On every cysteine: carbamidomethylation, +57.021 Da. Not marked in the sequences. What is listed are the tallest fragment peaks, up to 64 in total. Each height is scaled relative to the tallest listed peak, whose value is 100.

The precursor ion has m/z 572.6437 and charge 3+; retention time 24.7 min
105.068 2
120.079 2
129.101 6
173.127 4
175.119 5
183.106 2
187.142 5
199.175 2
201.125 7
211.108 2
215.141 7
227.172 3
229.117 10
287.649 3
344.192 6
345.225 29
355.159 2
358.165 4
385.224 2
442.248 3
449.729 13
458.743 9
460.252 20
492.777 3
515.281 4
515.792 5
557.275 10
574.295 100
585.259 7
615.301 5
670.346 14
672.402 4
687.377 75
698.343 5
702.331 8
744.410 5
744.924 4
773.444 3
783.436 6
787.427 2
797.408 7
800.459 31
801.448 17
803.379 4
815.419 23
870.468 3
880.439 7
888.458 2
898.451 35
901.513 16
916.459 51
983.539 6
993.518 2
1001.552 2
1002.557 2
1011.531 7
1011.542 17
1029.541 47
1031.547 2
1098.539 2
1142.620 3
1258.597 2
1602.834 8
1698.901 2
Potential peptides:
1. LDEKESLTLLNDGLR 0.99
Modified residues: none; Formula: C73H126N20O27; Calculated monoisotopic mass: 1714.9101 Da; Precursor mass error: -0.5 ppm; Cleavages seen: 12 of 14; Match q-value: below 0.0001; Residues the ladder does not order: K4-E5, G13-L14
Fragment ions:
mz,ion
175.119,y1
345.225,y3
460.252,y4
574.295,y5
287.649,y5^2
687.377,y6
344.192,y6^2
800.459,y7
901.513,y8
744.410,y13^2
1602.834,y14
229.117,b2
358.165,b3
615.301,b5
702.331,b6
815.419,b7
916.459,b8
458.743,b8^2
1029.541,b9
515.281,b9^2
1142.620,b10
442.248,y4-H2O
557.275,y5-NH3
670.346,y6-NH3
783.436,y7-NH3
211.108,b2-H2O
797.408,b7-H2O
898.451,b8-H2O
449.729,b8-H2O^2
1011.531,b9-H2O
201.125,a2
1001.552,a9
187.142,internal-LT-CO
215.141,internal-LT

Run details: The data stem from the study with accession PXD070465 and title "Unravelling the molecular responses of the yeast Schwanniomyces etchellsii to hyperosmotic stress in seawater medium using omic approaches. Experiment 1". Experimental condition: organism: Schwanniomyces etchellsii; strain: CECT 11406; material: yeast cells. The digest was prepared with trypsin. Source instrument: TripleTOF 6600+.